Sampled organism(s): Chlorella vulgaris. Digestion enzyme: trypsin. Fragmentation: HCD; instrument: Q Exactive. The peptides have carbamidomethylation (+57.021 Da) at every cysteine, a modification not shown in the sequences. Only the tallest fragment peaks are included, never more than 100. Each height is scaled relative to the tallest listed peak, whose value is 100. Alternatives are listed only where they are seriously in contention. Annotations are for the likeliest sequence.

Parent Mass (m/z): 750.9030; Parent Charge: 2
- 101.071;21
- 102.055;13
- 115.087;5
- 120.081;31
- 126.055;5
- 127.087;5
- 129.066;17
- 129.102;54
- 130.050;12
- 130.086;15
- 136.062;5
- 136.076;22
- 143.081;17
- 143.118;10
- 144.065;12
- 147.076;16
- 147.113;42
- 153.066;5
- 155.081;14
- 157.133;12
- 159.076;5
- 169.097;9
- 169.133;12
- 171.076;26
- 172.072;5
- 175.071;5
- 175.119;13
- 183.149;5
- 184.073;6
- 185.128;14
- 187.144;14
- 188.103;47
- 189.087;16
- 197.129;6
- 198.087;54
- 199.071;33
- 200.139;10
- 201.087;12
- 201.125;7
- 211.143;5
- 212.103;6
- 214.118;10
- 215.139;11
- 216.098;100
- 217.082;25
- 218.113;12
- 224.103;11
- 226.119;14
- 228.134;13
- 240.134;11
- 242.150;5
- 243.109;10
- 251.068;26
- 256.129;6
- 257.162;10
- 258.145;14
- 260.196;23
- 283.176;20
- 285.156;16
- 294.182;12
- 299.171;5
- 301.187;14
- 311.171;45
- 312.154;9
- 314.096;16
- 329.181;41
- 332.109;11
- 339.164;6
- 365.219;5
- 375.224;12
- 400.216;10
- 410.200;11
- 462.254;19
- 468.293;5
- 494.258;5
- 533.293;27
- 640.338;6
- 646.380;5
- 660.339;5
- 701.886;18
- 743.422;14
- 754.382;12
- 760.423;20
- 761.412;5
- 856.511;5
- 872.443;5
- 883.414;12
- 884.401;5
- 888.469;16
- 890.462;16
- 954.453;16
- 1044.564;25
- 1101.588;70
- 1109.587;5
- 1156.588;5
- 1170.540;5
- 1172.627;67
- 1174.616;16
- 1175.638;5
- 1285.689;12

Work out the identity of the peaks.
{"216.098": "b2", "1101.588": "y11", "1172.627": "y12", "129.102": "y1-H2O", "198.087": "b2-H2O", "188.103": "a2", "311.171": "b3-H2O", "147.113": "y1", "329.181": "b3", "199.071": "b2-NH3", "533.293": "y5", "1044.564": "y10", "260.196": "y2", "101.071": "Imm-Q", "760.423": "y7", "462.254": "y4", "129.066": "internal AG", "888.469": "y8", "285.156": "internal GVQ", "130.086": "y1-NH3", "301.187": "a3", "185.128": "internal LA", "187.144": "internal TL-CO", "228.134": "internal VQ", "375.224": "y3", "157.133": "internal LA-CO", "215.139": "internal TL", "200.139": "internal VQ-CO", "214.118": "internal GGV", "243.109": "internal QN", "400.216": "b4", "312.154": "b3-NH3", "197.129": "internal TL-H2O", "646.380": "y6", "299.171": "internal NLA", "242.150": "internal LAG", "159.076": "internal AS"}

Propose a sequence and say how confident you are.
NTLAGGVQNLASDLK
Conf.: high, 99%
Apparently also in the isolation window: DTDSEAELM(+15.99)EAFK, charge 2, m/z 751.32; its peaks: b2 217.082, y2 294.182, b3 332.109, y3 365.219, y4 494.258, y6 754.382, y8 954.453, y10 1170.540